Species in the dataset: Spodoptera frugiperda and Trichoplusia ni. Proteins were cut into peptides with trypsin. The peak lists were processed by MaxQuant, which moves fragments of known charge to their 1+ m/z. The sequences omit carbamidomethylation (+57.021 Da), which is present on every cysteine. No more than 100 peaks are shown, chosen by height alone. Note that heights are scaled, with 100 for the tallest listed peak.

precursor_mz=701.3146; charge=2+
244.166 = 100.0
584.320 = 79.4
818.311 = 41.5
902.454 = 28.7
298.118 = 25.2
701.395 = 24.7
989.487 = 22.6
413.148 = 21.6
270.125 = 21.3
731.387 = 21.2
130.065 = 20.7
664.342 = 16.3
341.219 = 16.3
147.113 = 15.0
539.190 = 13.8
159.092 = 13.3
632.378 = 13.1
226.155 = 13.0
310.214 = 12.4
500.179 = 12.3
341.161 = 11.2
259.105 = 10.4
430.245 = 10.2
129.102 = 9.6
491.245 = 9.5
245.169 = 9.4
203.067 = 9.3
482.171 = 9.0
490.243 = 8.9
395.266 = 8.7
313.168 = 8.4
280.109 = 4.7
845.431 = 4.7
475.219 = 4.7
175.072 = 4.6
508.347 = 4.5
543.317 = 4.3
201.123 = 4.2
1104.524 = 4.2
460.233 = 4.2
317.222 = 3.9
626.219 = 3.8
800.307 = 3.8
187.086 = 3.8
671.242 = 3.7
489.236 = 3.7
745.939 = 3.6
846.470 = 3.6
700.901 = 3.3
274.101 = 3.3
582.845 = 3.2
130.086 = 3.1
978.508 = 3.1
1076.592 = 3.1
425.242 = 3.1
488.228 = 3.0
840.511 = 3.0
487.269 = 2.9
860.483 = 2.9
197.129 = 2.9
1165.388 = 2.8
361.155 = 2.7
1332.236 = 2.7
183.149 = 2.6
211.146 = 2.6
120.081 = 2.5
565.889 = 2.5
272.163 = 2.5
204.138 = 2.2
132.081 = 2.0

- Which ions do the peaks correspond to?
  120.081 is immonium F, 129.102 is y1-H2O, 130.086 is y1-NH3, 147.113 is y1, 159.092 is immonium W, 175.072 is internal DS-CO, 203.067 is internal DS, 226.155 is y2-H2O, 244.166 is y2, 245.169 is y2 M+1, 259.105 is internal SGN, 270.125 is a2, 280.109 is b2-H2O, 298.118 is b2, 341.161 is internal PGW, 413.148 is b3, 430.245 is y3, 482.171 is b4-H2O, 487.269 is y4, 488.228 is internal FPGW, 500.179 is b4, 539.190 is b5-H2O, 584.320 is y5, 671.242 is b6, 731.387 is y6, 800.307 is b7-H2O, 818.311 is b7, 845.431 is y7, 902.454 is y8, 989.487 is y9

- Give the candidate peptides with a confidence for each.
  (-17.03)-QWDSGNFPGWPK
Match confidence: confident

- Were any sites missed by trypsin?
  No.

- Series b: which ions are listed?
  b2, b3, b4, b6 and b7.